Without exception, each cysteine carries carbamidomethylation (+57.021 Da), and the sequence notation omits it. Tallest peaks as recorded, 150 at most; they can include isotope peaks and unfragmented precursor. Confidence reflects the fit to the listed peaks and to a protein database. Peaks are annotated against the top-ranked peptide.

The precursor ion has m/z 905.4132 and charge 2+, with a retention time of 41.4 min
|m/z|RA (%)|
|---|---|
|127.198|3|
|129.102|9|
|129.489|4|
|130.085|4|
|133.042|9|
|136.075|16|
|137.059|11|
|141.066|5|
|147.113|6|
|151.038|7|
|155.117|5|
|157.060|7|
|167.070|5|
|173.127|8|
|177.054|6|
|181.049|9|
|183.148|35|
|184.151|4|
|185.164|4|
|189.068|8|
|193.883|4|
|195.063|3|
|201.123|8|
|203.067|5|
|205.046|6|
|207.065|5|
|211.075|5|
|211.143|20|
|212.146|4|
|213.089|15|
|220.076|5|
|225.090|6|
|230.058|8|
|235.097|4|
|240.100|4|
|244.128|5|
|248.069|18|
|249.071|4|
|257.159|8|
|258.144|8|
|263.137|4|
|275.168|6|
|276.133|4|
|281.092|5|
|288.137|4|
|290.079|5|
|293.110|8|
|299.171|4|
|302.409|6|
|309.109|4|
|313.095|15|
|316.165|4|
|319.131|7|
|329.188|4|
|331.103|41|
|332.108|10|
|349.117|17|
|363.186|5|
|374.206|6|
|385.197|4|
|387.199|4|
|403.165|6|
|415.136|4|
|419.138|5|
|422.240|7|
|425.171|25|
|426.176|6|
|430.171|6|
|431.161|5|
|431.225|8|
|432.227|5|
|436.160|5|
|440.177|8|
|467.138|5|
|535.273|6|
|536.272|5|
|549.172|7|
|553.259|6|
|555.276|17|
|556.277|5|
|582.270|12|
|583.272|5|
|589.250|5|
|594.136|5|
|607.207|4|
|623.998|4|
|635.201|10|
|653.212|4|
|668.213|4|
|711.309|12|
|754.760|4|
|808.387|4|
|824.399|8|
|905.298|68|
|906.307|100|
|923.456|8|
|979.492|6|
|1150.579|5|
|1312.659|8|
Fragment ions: 129.102 = y1-H2O; 130.085 = y1-NH3; 133.042 = a1; 136.075 = imm(Y); 147.113 = y1; 220.076 = a2; 230.058 = b2-H2O; 248.069 = b2; 249.071 = b2 iso1; 257.159 = y2-H2O; 258.144 = y2-NH3; 275.168 = y2; 331.103 = b3-H2O; 332.108 = b3-H2O iso1; 349.117 = b3; 403.165 = internal-LEC; 422.240 = y3; 430.171 = b4-H2O; 582.270 = y4; 583.272 = y4 iso1; 711.309 = y5; 824.399 = y6; 923.456 = y7
Top hit: CSTVYEFVLECFQK (confidence 0.99)
Calculated monoisotopic mass: 1808.8113 Da | Precursor mass error: +0.3 ppm | Share of listed intensity explained: 26% | Protein: Long-chain-fatty-acid--CoA ligase 1 (FAA1, P30624) | Location: 39-52 | Organism: Saccharomyces cerevisiae | Neutral mass: 1808.812 Da | Order taken from the database: C1-S2, V4-F7

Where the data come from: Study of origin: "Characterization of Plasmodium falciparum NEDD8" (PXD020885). The origin of the sample is Saccharomyces cerevisiae. Digest: trypsin. MS/MS on Q Exactive HF, fragmentation by HCD.